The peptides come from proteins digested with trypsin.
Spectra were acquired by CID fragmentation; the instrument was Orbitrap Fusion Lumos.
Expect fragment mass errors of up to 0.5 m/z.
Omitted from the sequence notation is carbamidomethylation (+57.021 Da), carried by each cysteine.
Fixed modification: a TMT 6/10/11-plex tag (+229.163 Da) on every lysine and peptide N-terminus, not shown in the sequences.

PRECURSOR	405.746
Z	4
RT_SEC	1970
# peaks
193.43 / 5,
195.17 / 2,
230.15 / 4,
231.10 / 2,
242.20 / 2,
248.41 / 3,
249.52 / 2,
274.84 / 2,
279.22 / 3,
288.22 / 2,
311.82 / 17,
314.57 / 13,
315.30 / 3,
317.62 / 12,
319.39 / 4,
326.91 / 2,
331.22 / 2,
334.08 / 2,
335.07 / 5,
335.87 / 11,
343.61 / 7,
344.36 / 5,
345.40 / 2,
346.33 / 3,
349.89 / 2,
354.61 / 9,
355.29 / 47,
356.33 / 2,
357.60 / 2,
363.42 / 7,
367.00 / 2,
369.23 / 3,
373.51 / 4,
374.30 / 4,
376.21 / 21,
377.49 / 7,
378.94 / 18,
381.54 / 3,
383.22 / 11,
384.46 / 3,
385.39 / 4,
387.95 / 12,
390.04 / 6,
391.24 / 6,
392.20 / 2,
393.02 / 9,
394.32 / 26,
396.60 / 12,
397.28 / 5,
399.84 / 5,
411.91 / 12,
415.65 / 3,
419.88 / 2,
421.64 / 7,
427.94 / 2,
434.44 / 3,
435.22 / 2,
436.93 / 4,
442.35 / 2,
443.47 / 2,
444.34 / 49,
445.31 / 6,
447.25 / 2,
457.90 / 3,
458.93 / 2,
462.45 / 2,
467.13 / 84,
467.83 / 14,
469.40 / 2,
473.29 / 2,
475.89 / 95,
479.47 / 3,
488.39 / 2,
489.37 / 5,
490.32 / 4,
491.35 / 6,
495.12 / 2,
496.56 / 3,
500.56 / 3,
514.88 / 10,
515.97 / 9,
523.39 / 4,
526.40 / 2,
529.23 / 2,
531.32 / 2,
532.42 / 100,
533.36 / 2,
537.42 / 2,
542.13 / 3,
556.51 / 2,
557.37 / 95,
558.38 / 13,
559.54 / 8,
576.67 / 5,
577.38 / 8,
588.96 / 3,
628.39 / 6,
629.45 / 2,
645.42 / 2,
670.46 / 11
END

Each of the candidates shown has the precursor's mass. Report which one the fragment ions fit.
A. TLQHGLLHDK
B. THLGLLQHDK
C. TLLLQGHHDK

C, peptide TLLLQGHHDK. How many b and y ions does each candidate match? 15 for A, 15 for B and 21 for C.

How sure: 99%
Peak assignments: 317.62 y6³⁺, 355.29 y7³⁺, 376.21 y1, 383.22 y4²⁺, 393.02 y8³⁺, 411.91 y5²⁺, 444.34 b2, 445.31 b2 13C, 475.89 y6²⁺, 491.35 y2, 532.42 y7²⁺, 557.37 b3, 558.38 b3 13C, 628.39 y3, 629.45 y3 13C, 670.46 b4